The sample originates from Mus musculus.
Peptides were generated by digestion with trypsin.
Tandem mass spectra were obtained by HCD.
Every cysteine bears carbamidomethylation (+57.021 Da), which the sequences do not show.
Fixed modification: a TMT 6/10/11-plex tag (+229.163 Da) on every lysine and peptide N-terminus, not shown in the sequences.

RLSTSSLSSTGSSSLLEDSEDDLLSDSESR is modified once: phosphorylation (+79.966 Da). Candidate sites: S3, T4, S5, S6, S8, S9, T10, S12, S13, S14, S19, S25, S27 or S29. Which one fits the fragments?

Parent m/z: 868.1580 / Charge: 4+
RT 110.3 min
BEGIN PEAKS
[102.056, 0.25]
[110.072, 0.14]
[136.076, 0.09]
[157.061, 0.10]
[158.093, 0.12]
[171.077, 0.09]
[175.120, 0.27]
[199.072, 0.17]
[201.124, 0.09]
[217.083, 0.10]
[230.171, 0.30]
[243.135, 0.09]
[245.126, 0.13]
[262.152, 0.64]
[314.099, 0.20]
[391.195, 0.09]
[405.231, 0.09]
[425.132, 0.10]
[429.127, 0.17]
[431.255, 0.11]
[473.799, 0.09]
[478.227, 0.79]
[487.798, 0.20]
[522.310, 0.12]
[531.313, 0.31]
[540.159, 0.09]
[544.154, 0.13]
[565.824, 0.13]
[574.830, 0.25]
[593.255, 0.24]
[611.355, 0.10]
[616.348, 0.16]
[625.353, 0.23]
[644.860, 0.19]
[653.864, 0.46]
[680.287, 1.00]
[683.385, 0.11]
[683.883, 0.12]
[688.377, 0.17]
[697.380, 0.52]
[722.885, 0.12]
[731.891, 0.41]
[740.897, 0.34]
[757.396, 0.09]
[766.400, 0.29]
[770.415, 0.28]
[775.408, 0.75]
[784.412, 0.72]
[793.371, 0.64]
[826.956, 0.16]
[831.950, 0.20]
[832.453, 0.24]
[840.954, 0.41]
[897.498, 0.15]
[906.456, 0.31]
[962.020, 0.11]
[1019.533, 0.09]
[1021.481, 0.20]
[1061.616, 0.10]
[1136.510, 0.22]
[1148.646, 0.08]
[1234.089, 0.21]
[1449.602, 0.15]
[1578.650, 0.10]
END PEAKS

Localization to S19 is in line with b14²⁺ at 784.412, b15²⁺ at 840.954 and b16²⁺ at 897.498; localization to S14 is not. Compatible with b13²⁺ at 740.897, b14²⁺ at 784.412 and b15²⁺ at 840.954: S19. Not compatible: S13. S19, not S25, is consistent with y6 at 680.287, y7 at 793.371 and y8 at 906.456. The site is S19, and the peptide is written RLSTSSLSSTGSSSLLEDS(ph)EDDLLSDSESR.

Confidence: confident
Peaks accounted for: 680.29 [y6], 478.23 [y4], 775.41 [b14-H2O²⁺], 784.41 [b14²⁺], 262.15 [y2], 793.37 [y7], 697.38 [b12²⁺], 653.86 [b11²⁺], 731.89 [b13-H2O²⁺], 840.95 [b15²⁺], 740.90 [b13²⁺], 906.46 [y8], 531.31 [b8²⁺], 230.17 [tag ion], 175.12 [y1], 102.06 [immonium E], 574.83 [b9²⁺], 593.26 [y5], 832.45 [b15-H2O²⁺ 13C], 625.35 [b10²⁺], 1136.51 [y10], 831.95 [b15-H2O²⁺], 487.80 [b7²⁺], 1021.48 [y9], 644.86 [b11-H2O²⁺], 688.38 [b12-H2O²⁺], 199.07 [SE-H2O internal], 616.35 [b10-H2O²⁺], 1449.60 [y13-H3PO4], 897.50 [b16²⁺], 565.82 [b9-H2O²⁺], 245.13 [y2-NH3], 158.09 [y1-NH3], 522.31 [b8-H2O²⁺], 962.02 [b17²⁺], 431.26 [b6²⁺], 1061.62 [b8], 217.08 [SE internal], 1578.65 [y14-H3PO4], 201.12 [LS internal], 243.14 [LE internal], 1019.53 [b18²⁺], 391.20 [y3], 1148.65 [b9]